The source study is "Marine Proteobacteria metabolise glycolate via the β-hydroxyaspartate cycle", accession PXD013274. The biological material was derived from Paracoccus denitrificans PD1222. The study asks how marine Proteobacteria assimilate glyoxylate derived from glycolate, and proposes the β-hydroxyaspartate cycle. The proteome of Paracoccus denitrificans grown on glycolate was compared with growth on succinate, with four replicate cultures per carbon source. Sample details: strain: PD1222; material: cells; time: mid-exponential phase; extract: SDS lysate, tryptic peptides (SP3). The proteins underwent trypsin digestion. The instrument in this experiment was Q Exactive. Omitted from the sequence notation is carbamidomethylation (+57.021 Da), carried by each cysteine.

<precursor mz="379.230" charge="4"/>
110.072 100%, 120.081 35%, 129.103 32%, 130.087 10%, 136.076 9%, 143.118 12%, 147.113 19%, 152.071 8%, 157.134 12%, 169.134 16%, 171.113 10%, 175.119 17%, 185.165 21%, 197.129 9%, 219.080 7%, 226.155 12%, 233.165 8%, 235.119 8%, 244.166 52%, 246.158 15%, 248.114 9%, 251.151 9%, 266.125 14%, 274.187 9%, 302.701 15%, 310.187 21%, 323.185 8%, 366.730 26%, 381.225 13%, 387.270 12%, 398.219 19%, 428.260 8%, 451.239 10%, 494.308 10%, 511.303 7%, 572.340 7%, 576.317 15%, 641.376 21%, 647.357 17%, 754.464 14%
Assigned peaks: {"imm(H)": 110.072, "y2": 244.166, "imm(F)": 120.081, "y1-H2O": 129.103, "y5": 641.376, "y1": 147.113, "FLH internal": 398.219, "PV-CO internal": 169.134, "GAH internal": 266.125, "y6": 754.464, "y3": 381.225, "y2-H2O": 226.155, "a2": 143.118, "y4": 494.308, "y1-NH3": 130.087, "b2": 171.113, "LH internal": 251.151, "PV internal": 197.129, "HGK internal": 323.185, "b9-H2O^2": 428.260, "HP internal": 235.119, "LFLH internal": 511.303}
Assignment: IGAHGKPVLFLHPK (confidence 0.99)
Mods: none; Calculated monoisotopic mass: 1512.8929 Da; Share of listed intensity explained: 65%; Neutral mass: 1512.891 Da